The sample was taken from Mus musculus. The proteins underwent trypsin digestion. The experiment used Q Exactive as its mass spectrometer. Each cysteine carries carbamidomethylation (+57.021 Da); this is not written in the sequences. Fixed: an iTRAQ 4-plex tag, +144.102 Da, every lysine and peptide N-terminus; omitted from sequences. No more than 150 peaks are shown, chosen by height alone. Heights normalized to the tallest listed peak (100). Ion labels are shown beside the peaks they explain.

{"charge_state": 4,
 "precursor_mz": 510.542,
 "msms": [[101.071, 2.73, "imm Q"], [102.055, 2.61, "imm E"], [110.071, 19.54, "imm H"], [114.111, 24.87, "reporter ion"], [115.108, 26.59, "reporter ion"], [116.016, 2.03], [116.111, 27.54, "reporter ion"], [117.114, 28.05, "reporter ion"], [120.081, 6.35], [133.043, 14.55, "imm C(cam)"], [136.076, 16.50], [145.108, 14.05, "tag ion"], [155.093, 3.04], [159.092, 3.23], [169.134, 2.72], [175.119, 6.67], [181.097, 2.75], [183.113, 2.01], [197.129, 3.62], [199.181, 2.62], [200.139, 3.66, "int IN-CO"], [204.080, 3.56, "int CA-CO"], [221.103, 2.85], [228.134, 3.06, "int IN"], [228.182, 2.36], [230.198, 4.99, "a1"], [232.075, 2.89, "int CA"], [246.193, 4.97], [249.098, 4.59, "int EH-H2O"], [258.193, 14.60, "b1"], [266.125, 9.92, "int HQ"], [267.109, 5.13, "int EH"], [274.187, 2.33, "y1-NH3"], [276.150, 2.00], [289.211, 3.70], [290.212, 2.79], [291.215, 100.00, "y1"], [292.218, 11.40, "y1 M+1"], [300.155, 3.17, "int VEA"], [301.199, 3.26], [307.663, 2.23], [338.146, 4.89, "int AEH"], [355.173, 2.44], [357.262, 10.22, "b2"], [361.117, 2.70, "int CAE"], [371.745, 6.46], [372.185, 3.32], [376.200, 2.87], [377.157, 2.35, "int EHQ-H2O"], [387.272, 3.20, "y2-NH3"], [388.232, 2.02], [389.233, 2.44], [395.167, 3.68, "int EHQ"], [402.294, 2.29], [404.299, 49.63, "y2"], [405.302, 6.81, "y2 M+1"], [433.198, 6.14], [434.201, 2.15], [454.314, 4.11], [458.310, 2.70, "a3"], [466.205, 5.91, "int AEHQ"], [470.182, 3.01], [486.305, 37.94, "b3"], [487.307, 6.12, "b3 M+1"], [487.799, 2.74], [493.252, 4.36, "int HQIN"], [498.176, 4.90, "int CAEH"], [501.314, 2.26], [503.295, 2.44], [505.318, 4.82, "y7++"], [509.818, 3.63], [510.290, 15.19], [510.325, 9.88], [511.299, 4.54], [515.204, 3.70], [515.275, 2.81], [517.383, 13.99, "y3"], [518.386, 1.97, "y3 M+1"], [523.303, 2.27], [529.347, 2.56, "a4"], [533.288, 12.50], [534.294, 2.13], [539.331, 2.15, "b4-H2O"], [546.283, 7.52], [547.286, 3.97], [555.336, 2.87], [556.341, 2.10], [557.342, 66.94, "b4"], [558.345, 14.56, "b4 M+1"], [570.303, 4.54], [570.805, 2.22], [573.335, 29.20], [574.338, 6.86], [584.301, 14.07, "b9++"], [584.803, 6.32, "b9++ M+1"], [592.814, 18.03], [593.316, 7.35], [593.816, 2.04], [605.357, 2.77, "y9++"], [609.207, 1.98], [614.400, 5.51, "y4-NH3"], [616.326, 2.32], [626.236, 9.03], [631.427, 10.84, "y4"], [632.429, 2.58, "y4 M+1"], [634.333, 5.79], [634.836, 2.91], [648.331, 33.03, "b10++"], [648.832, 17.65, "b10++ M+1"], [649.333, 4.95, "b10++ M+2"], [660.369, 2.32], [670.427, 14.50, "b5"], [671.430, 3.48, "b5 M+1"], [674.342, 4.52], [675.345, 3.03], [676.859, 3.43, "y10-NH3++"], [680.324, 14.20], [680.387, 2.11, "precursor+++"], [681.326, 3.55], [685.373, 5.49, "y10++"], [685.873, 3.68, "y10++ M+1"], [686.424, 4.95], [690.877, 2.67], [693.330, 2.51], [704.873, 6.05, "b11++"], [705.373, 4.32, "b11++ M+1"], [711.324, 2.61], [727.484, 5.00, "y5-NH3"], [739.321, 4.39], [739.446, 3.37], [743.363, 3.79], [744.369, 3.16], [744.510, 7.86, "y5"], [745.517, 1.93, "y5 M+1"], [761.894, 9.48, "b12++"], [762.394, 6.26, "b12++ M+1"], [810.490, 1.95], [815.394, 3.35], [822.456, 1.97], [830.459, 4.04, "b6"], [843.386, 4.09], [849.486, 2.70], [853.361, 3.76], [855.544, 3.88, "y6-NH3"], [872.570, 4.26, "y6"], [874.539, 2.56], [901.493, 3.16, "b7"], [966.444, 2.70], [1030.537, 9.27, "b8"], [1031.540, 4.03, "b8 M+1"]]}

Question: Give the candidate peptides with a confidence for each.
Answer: LVEALCAEHQINLIK
Probability correct: 0.99

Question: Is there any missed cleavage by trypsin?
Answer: The peptide contains none.

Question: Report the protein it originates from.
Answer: Small ribosomal subunit protein eS12 (Rps12, P63323), residues 64 to 78.